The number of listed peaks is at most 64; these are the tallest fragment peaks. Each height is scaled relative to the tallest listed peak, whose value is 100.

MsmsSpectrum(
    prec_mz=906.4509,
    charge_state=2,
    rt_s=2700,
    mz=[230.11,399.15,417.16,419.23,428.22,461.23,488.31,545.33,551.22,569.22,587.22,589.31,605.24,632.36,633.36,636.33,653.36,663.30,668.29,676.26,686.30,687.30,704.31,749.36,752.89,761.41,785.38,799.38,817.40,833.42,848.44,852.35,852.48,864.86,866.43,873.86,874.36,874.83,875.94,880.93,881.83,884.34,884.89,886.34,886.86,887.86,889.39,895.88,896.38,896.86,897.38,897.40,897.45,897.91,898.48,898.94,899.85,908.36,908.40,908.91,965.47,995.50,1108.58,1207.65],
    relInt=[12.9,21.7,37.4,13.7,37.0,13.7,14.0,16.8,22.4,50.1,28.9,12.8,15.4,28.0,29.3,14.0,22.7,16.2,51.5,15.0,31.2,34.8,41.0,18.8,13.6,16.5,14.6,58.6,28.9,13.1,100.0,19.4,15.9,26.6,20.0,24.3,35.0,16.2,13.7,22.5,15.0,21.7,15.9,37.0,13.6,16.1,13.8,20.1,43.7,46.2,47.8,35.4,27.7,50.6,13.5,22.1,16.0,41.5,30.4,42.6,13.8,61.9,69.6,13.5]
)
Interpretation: EGTESTVLFSESGEVLK, 0.99
Mods: none | Elemental formula: C78H126N18O31 | Monoisotopic mass: 1810.8836 Da | Matched intensity: 35% | Bond coverage: 9 of 16 | Order not fixed by the main ion series: E1-E4, S5-T6, E14-K17
Ion assignments: 488.31 [y4], 545.33 [y5], 632.36 [y6], 761.41 [y7], 848.44 [y8], 995.50 [y9], 1108.58 [y10], 1207.65 [y11], 417.16 [b4], 605.24 [b6], 704.31 [b7], 817.40 [b8], 833.42 [y16-NH3++], 399.15 [b4-H2O], 587.22 [b6-H2O], 686.30 [b7-H2O], 799.38 [b8-H2O], 897.45 [parent-H2O++]

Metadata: Taxon: Phocaeicola dorei CL02T00C15. Conditions of this sample: strain: CL02T00C15; medium: SAB+ broth. The digestion used trypsin. What were the spectra measured on? timsTOF Pro.